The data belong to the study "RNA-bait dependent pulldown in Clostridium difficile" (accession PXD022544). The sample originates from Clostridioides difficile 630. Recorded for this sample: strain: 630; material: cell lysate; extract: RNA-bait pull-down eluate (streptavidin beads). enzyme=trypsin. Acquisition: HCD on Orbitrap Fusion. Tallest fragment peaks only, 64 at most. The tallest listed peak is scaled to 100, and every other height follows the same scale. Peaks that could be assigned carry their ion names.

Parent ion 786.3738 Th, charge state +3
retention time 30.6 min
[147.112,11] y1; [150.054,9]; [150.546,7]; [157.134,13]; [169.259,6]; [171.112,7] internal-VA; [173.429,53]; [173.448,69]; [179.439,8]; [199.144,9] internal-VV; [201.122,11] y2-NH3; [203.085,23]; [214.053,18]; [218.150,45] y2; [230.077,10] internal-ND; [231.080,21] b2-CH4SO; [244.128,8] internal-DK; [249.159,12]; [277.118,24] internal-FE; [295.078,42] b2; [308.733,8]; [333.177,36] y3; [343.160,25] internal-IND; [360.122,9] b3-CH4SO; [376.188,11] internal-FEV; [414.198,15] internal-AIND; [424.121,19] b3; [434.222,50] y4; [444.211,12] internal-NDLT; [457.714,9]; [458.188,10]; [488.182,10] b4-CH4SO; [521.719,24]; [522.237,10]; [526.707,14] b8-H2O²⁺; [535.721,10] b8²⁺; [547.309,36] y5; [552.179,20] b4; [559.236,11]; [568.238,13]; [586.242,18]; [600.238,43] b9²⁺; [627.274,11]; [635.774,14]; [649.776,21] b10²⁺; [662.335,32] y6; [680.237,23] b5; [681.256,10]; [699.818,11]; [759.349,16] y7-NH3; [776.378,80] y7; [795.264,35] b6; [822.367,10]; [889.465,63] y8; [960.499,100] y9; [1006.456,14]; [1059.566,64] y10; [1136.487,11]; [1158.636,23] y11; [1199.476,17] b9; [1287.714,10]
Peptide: M(+15.99)M(+15.99)EQQDKFEVVAINDLTDAK - very high
Modifications: oxidation on M1 and oxidation on M2
Formula: C99H161N25O37S2
Error: +2.9 ppm
Share of listed intensity explained: 70%
From protein: Glyceraldehyde-3-phosphate dehydrogenase (gapA, Q181T9)
Precursor neutral mass: 2356.100 Da